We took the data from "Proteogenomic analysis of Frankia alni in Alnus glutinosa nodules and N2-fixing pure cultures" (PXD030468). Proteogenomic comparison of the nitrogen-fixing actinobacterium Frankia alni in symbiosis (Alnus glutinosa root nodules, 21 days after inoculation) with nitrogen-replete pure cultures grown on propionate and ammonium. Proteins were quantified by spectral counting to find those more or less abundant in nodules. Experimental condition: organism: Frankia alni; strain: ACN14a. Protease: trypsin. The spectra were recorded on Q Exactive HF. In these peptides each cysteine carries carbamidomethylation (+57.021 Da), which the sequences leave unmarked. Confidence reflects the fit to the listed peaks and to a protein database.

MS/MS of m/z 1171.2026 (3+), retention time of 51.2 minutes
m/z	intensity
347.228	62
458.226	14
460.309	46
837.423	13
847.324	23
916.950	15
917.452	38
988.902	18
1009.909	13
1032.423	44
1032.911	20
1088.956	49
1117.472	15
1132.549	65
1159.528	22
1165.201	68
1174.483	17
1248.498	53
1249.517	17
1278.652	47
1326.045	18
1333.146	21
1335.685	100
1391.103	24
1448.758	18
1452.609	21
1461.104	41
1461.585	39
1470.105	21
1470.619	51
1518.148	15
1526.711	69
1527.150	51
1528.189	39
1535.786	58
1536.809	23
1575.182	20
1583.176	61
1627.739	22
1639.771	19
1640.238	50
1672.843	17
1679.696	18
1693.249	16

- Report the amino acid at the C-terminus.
  K (lysine).

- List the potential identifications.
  {"KEAENCDCLQGFQVCHSLGGGTGSGMGTLLISK": "99%"}

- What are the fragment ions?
  347.228 y(3)+
458.226 b(4)+
460.309 y(4)+
847.324 b(7)+
916.950 y(19)++
988.902 b(16)++
1032.423 b(17)++
1088.956 b(18)++
1117.472 b(19)++
1132.549 y(23)++
1165.201 p-H2O+++
1174.483 b(21)++
1248.498 b(10)+
1278.652 y(14)+
1333.146 y(26)++
1335.685 y(15)+
1391.103 b(26)++
1448.758 y(16)+
1452.609 b(12)+
1461.104 b(28)-H2O++
1461.585 b(28)-NH3++
1470.105 b(28)++
1470.619 b(28)++ isotope
1518.148 b(29)-NH3++
1535.786 y(17)+
1583.176 b(30)++
1627.739 y(31)++
1639.771 b(31)++
1672.843 y(18)+
1679.696 b(14)+

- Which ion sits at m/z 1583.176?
  Peak at m/z 1583.176, assigned b(30)++: the first 30 residues (KEAENCDCLQGFQVCHSLGGGTGSGMGTLL), charge 2+.